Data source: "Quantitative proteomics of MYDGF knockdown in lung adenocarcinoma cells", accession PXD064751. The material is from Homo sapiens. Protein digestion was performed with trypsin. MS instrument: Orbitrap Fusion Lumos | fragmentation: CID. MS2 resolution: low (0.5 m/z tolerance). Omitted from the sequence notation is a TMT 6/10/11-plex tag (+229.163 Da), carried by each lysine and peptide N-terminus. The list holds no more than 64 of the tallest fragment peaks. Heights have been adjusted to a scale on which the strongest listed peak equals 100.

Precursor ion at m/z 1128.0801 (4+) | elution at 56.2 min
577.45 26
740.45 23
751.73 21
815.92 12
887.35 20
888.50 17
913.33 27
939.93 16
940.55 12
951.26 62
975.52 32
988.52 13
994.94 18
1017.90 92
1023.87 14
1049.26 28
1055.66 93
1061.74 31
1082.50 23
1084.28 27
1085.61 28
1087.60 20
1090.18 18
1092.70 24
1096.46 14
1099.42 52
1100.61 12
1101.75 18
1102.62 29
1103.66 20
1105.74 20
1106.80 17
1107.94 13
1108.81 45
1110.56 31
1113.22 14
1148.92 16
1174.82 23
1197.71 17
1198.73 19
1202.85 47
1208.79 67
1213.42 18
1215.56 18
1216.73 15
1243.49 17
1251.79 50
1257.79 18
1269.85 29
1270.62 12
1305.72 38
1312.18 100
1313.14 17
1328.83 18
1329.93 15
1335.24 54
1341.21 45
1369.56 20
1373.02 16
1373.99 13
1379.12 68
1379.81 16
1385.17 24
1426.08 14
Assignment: PEEVHHGEEEVETFAFQAEIAQLMSLIINTFYSNK
Confidence: near certain, 99%
Alternatives: -
Chemical formula: C198[13C]8H312N46[15N]2O63S | Explained intensity: 29% | Cleavages seen: 17 of 34 | Protein: Heat shock protein HSP 90-beta (HSP90AB1, P08238) | Measured neutral mass: 4508.291 Da | Order taken from the database: P1-E12, T13-F14, A21-Q22, M24-L26, S33-K35
Matched peaks:
577.45 26 y3
740.45 23 y4
751.73 21 ?
815.92 12 b12(2+)
887.35 20 y5
888.50 17 ?
913.33 27 b22(3+)
939.93 16 b14(2+)
940.55 12 ?
951.26 62 y14(2+) or b23(3+)
975.52 32 b15(2+)
988.52 13 y6
994.94 18 ?
1017.90 92 ?
1023.87 14 ?
1049.26 28 b16(2+)
1055.66 93 ?
1061.74 31 ?
1082.50 23 ?
1084.28 27 ?
1085.61 28 y7-NH3
1087.60 20 ?
1090.18 18 ?
1092.70 24 ?
1096.46 14 ?
1099.42 52 ?
1100.61 12 ?
1101.75 18 ?
1102.62 29 y7
1103.66 20 y7 M+1
1105.74 20 ?
1106.80 17 ?
1107.94 13 ?
1108.81 45 ?
1110.56 31 ?
1113.22 14 b17(2+)
1148.92 16 b18(2+)
1174.82 23 b29(3+)
1197.71 17 ?
1198.73 19 ?
1202.85 47 ?
1208.79 67 ?
1213.42 18 b19(2+)
1215.56 18 y8
1216.73 15 y8 M+1
1243.49 17 ?
1251.79 50 ?
1257.79 18 ?
1269.85 29 b20(2+)
1270.62 12 ?
1305.72 38 ?
1312.18 100 ?
1313.14 17 ?
1328.83 18 y9
1329.93 15 y9 M+1
1335.24 54 ?
1341.21 45 ?
1369.56 20 ?
1373.02 16 ?
1373.99 13 ?
1379.12 68 ?
1379.81 16 ?
1385.17 24 ?
1426.08 14 b23(2+)